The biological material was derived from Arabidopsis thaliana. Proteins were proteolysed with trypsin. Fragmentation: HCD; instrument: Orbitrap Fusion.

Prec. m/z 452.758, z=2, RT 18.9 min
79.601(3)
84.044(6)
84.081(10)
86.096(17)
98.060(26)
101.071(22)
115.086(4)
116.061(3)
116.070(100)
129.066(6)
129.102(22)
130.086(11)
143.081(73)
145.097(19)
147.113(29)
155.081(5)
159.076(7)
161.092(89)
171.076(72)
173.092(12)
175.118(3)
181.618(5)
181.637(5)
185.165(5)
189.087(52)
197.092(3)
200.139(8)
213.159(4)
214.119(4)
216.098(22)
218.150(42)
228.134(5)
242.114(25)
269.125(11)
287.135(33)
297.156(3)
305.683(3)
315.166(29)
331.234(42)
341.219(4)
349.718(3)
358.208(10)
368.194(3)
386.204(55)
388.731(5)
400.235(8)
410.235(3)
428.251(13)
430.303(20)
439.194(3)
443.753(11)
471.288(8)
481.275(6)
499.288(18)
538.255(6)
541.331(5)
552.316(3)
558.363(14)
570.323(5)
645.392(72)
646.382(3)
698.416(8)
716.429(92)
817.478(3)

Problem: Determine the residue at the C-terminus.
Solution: Lysine (K).

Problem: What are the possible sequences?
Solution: STASQVIAK (very high)

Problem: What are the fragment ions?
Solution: 84.044 is immonium Q-NH3, 84.081 is immonium K-NH3, 86.096 is immonium L/I, 101.071 is immonium Q, 129.102 is y1-H2O+, 130.086 is y1-NH3+, 145.097 is int. TA-CO, 147.113 is y1+, 155.081 is int. TA-H2O, 159.076 is int. AS, 161.092 is a2+, 171.076 is b2-H2O+, 173.092 is int. TA, 185.165 is int. VI-CO, 189.087 is b2+, 200.139 is y2-H2O+, 213.159 is int. VI, 216.098 is int. SQ, 218.150 is y2+, 228.134 is int. QV, 242.114 is b3-H2O+, 269.125 is int. ASQ-H2O, 287.135 is int. ASQ, 297.156 is int. SQV-H2O, 315.166 is int. SQV, 331.234 is y3+, 341.219 is int. QVI, 386.204 is int. ASQV, 400.235 is y8-H2O++, 428.251 is int. SQVI, 430.303 is y4+, 443.753 is precursor-H2O++, 541.331 is y5-NH3+, 558.363 is y5+, 645.392 is y6+, 698.416 is y7-H2O+, 716.429 is y7+, 817.478 is y8+

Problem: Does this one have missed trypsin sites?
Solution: None present.

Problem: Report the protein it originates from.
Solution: Importin subunit beta-1 (KPNB1, Q9FJD4), residues 110 to 118.